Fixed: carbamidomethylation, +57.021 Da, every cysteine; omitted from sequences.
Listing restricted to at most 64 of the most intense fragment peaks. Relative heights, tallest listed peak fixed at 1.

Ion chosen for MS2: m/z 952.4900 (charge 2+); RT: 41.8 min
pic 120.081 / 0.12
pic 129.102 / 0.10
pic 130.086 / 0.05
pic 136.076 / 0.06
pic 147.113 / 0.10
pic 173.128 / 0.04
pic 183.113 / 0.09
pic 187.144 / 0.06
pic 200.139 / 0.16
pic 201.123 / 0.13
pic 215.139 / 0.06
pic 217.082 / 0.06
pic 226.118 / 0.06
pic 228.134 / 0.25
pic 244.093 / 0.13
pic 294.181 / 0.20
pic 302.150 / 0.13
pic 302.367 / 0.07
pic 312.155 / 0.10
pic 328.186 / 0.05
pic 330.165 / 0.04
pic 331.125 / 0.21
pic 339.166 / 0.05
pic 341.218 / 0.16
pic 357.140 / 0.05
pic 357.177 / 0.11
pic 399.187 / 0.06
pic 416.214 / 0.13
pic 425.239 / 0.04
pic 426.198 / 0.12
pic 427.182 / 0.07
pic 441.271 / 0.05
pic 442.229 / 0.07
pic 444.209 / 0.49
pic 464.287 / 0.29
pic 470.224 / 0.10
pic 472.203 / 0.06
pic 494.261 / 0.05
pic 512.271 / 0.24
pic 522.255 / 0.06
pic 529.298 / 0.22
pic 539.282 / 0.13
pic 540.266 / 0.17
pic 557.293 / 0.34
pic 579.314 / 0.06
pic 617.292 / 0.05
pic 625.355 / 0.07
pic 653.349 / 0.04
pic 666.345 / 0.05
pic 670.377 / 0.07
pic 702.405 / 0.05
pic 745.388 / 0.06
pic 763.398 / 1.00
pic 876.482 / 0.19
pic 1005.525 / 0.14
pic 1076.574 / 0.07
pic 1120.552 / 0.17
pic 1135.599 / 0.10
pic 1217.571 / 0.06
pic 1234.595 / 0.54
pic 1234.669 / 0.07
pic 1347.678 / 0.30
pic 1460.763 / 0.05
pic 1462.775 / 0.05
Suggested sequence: ISENLINDELPSDGIFK, 99%
Chemical formula: C84H134N20O30
Monoisotopic mass: 1902.9575 Da
Mass error: +4.2 ppm
Share of listed intensity explained: 83%
Bonds covered: 14 of 16
Order not shown by the fragments: I1-S2, G14-I15
Assigned peaks: 120.081 is imm. F; 129.102 is y1-H2O; 130.086 is y1-NH3; 147.113 is y1; 173.128 is a2; 183.113 is b2-H2O; 200.139 is internal NL-CO; 201.123 is b2; 217.082 is internal SE; 228.134 is internal NL; 244.093 is internal EN; 294.181 is y2; 312.155 is b3-H2O; 330.165 is b3; 331.125 is internal SEN; 339.166 is internal ENL-H2O; 341.218 is internal NLI; 357.140 is internal PSDG; 357.177 is internal ENL; 416.214 is a4; 426.198 is b4-H2O; 427.182 is b4-NH3; 444.209 is b4; 464.287 is y4; 470.224 is internal PSDGI; 472.203 is internal INDE; 494.261 is y9-H2O²⁺; 529.298 is a5; 539.282 is b5-H2O; 540.266 is b5-NH3; 557.293 is b5; 579.314 is y5; 617.292 is internal PSDGIF; 653.349 is b6-NH3; 666.345 is y6; 670.377 is b6; 745.388 is y7-H2O; 763.398 is y7; 876.482 is y8; 1005.525 is y9; 1120.552 is y10; 1217.571 is y11-NH3; 1234.595 is y11; 1347.678 is y12; 1460.763 is y13

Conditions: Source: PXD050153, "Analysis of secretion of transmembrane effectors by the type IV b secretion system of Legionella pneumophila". The sample originates from Legionella pneumophila. Proteolysis: trypsin. The peptide ions were fragmented by HCD; the mass spectrometer was Q Exactive.